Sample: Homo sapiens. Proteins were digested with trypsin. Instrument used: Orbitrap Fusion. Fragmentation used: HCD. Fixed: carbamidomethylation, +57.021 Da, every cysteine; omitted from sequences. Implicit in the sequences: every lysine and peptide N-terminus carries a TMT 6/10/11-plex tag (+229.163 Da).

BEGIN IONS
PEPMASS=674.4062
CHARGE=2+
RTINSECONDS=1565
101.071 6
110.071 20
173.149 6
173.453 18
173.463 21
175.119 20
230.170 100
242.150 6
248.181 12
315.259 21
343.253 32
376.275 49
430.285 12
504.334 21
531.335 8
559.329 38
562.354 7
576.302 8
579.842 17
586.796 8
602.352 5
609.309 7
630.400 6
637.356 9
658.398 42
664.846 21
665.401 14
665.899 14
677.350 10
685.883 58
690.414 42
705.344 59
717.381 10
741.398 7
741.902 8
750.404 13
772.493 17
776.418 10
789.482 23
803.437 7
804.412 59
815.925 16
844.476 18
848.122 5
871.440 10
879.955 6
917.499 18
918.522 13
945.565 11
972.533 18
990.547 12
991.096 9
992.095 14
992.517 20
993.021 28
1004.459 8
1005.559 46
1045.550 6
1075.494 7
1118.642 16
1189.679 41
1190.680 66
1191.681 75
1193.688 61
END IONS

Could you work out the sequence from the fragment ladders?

The precursor has m/z 674.4062 and charge 2+, which gives a neutral mass of 1346.798 Da.

y fragments, read from the C-terminus, starting with one water and one proton (19.018):
y1 376.275: +357.257 = K(+229.16)
y2 504.334: +128.059 = Q
y3 690.414: +186.080 = W
y4 789.482: +99.068 = V
y5 918.522: +129.040 = E
y6 1005.559: +87.037 = S
Step from the final y ion to the whole peptide (MH+): 342.25 = L/I with the terminal +229.16

The b series is read from the N-terminus and starts from a proton (1.007):
b1 343.253: +342.246 = L/I with the terminal +229.16
b2 430.285: +87.032 = S
b3 559.329: +129.044 = E
b4 658.398: +99.069 = V
b5 844.476: +186.078 = W
b6 972.533: +128.057 = Q
Step from the last b ion to MH+ less water: 357.26 = K(+229.16)

The matching peptide is LSEVWQK; 1346.796 Da is its calculated mass. Telling L from I takes more than these masses.

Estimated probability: 99%
Fragment annotation: 101.071 immonium Q; 230.170 intact tag; 315.259 a1; 343.253 b1; 376.275 y1; 430.285 b2; 504.334 y2; 531.335 a3; 559.329 b3; 630.400 a4; 658.398 b4; 665.401 parent-H2O++; 665.899 parent-H2O++ M+1; 690.414 y3; 789.482 y4; 844.476 b5; 918.522 y5; 972.533 b6; 1005.559 y6